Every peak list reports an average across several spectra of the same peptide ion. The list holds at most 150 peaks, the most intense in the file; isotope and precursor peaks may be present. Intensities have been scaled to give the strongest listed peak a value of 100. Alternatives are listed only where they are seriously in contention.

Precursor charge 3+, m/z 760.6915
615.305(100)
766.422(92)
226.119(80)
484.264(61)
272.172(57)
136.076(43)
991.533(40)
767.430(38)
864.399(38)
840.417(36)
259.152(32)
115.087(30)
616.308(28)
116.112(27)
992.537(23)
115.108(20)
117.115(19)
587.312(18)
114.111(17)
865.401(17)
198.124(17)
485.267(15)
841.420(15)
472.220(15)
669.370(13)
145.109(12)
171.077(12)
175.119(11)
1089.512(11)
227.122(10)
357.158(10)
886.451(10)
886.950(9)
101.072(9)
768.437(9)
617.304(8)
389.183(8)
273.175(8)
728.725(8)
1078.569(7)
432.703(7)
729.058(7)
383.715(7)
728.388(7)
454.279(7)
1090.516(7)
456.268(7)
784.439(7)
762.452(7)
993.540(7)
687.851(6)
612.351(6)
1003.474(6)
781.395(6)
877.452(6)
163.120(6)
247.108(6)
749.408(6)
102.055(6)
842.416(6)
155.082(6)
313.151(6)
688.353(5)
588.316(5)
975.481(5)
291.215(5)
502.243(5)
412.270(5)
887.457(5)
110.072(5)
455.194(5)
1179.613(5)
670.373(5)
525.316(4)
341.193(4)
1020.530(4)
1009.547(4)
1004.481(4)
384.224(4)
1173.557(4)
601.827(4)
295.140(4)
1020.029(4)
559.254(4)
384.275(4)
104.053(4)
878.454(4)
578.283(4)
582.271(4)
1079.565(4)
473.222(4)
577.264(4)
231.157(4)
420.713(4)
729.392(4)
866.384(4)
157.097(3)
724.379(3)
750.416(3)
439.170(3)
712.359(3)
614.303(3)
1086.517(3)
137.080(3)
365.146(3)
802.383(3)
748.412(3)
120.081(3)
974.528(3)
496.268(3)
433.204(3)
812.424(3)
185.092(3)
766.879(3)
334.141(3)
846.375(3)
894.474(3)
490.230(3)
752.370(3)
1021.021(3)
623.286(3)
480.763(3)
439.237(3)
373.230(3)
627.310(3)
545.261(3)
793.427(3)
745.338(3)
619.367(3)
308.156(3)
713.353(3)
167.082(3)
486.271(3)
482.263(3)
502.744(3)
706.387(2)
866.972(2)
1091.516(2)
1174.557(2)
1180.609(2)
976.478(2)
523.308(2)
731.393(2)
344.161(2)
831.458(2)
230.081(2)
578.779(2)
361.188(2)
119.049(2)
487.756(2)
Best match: [+144.1021]-NPQMPQYTSPQPGSALS[+79.9663]PR
Confidence: near certain
Alternatives: none in contention
Formula: C92[13C]3H151N27[15N]O33PS
Explained intensity: 78%
Protein: AT-rich interactive domain-containing protein 1A (Arid1a, A2BH40)
Assignments: 615.305 [b4] | 766.422 [y8-H3PO4] | 226.119 [int. PQ] | 484.264 [b3] | 272.172 [y2] | 136.076 [imm(Y)] | 991.533 [y10-H3PO4] | 767.430 [y8-H3PO4 iso1] | 864.399 [y8] | 840.417 [b6] | 259.152 [b1] | 616.308 [b4 iso1] | 116.112 [reporter ion] | 992.537 [y10-H3PO4 iso1] | 115.108 [reporter ion] | 117.115 [reporter ion] | 587.312 [a4] | 114.111 [reporter ion] | 865.401 [y8 iso1] | 198.124 [int. PQ-CO] | 485.267 [b3 iso1] | 841.420 [b6 iso1] | 669.370 [y7-H3PO4] | 145.109 [cleaved tag] | 175.119 [y1] | 1089.512 [y10] | 227.122 [int. PQ iso1] | 357.158 [int. PQM] | 101.072 [imm(Q)] | 768.437 [y8-H3PO4 iso2] | 617.304 [b4 iso2] | 389.183 [int. PQY] | 273.175 [y2 iso1] | 1078.569 [y11-H3PO4] | 432.703 [y8 2+] | 383.715 [y8-H3PO4 2+] | 454.279 [y4-H3PO4] | 1090.516 [y10 iso1] | 456.268 [a3] | 993.540 [y10-H3PO4 iso2] | 612.351 [y6-H3PO4] | 1003.474 [b7] | 842.416 [b6 iso2] | 155.082 [int. PG] | 313.151 [int. SPQ] | 588.316 [a4 iso1] | 975.481 [a7] | 1179.613 [y12-H3PO4] | 670.373 [y7-H3PO4 iso1] | 525.316 [y5-H3PO4] | 341.193 [y3-H3PO4] | 1004.481 [b7 iso1] | 1173.557 [b9-H2O] | 295.140 [int. SPQ-H2O] | 104.053 [imm(M)] | 582.271 [int. PQMPQ] | 1079.565 [y11-H3PO4 iso1] | 577.264 [int. PQYTS] | 231.157 [a1] | 157.097 [int. SP-CO] | 439.170 [y3] | 712.359 [b5] | 1086.517 [b8-H2O] | 137.080 [imm(Y) iso1] | 496.268 [y10-H3PO4 2+] | 433.204 [y8 2+ iso1] | 812.424 [a6] | 185.092 [int. SP] | 894.474 [y9-H3PO4] | 490.230 [int. PQYT] | 623.286 [y5] | 545.261 [y10 2+] | 745.338 [int. PQMPQY] | 713.353 [b5 iso1] | 167.082 [int. SP-H2O] | 486.271 [b3 iso2] | 1091.516 [y10 iso2] | 1174.557 [b9-H2O iso1] | 1180.609 [y12-H3PO4 iso1] | 976.478 [a7 iso1]

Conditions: Sample source (organism): Mus musculus. The method of fragmentation was HCD.